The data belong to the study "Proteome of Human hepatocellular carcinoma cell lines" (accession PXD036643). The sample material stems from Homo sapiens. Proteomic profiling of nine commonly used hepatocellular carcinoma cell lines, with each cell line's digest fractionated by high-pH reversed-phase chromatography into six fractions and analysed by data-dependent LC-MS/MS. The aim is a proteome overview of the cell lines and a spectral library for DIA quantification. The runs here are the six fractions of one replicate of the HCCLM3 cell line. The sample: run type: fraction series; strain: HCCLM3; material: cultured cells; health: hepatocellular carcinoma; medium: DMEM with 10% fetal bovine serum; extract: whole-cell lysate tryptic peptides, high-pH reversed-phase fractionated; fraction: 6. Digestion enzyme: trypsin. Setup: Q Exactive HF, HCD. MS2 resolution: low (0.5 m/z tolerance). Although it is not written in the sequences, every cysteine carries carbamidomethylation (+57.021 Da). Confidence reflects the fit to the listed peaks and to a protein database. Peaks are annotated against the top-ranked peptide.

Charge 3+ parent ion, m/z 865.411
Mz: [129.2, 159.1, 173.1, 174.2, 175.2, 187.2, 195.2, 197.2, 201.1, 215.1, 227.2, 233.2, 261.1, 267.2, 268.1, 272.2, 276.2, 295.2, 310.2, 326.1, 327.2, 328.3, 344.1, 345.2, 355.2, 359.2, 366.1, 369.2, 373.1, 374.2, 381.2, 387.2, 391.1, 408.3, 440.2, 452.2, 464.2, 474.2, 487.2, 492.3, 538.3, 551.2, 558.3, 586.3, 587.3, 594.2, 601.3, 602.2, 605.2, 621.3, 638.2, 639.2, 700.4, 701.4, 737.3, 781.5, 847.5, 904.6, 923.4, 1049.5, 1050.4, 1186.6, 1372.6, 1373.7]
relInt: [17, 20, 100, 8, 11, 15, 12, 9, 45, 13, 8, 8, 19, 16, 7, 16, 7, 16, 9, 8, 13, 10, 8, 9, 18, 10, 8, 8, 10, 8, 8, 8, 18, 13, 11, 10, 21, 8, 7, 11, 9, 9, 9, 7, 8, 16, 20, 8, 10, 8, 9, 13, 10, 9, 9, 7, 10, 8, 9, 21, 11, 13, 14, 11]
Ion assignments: y2+ +EK (276.2); y4+ +GM (464.2); y5+ +H (601.3); y6+ +V (700.4); y9+ +GYE (1049.5); y10+ +H (1186.6); y11+ +W (1372.6); y16++ (904.6); b2+ +TV (201.1); b3+ +A (272.2); b4+ +T (373.1); b4-H2O+ (355.2); a2+ (173.1); a4+ (345.2); immonium W (159.1); y5+ isotope (602.2); y9+ isotope (1050.4); y11+ isotope (1373.7)
Best hit: TVATLWDGHAAVWHGYEVHGMEK - 99%
Elemental formula: C118H168N32O33S
Explained intensity: 43%
Bond coverage: 11 of 22
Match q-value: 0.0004
Protein: DGAT1/2-independent enzyme synthesizing storage lipids (TMEM68, Q96MH6)
Position in protein: 95-117
Taxon: Homo sapiens
Neutral mass: 2593.211 Da